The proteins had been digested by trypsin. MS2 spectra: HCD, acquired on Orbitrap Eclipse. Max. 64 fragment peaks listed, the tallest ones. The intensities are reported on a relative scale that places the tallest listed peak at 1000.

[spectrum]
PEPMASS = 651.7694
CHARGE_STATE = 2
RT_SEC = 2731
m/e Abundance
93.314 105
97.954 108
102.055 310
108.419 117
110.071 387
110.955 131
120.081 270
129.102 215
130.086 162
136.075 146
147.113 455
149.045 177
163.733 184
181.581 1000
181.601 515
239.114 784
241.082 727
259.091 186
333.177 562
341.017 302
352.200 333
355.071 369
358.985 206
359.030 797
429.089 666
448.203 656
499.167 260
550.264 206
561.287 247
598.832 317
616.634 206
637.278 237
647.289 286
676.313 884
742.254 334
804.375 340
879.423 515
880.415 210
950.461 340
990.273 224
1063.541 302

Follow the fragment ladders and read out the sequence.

The precursor ion (m/z 651.7694, charge 2+) has a neutral mass of 1301.524 Da.

Stepping through the y ions from the C-terminus, beginning from water plus a proton (19.018):
y1 147.113: +128.095 = K
y ion 333.177: +186.064 = possibly W, or A + D, or E + G (order not shown)
y ion 448.203: +115.026 = D
y ion 561.287: +113.084 = L/I
y ion 676.313: +115.026 = D
y ion 804.375: +128.062 = Q
Final y -> MH+: 498.16 = an unread stretch

b ladder as read from the N-terminus, with a proton (1.007) as the base:
b ion 241.082: +240.075 = an unread stretch
b ion 499.167: +258.085 = a mass that would fit E + E
b ion 742.254: +243.087 = possibly D + Q, or E + N, or G + W (order not shown)

Combined: (240.075 Da)(258.085 Da)QDLD(186.064 Da)K. These steps give only the mass of each gap. L = Leu or Ile.

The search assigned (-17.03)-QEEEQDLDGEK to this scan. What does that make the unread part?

The gap of 240.075 is (-17.03)-QE, calculated 240.075.
The gap of 258.085 is EE, calculated 258.085.
The gap of 186.064 is GE, calculated 186.064.
Whole peptide: calculated 1301.526 Da, measured 1301.524.

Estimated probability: 99%
Fragment ions:
mz,ion
147.11,y1
333.18,y3
448.20,y4
561.29,y5
676.31,y6
804.38,y7
241.08,b2
499.17,b4
742.25,b6
129.10,y1-18
130.09,y1-17
102.06,imm E
Looks chimeric with: THLAPYSDELR/2 at m/z 651.33, with b2 239.11, b3 352.20, y7 879.42, y8 950.46, y9 1063.54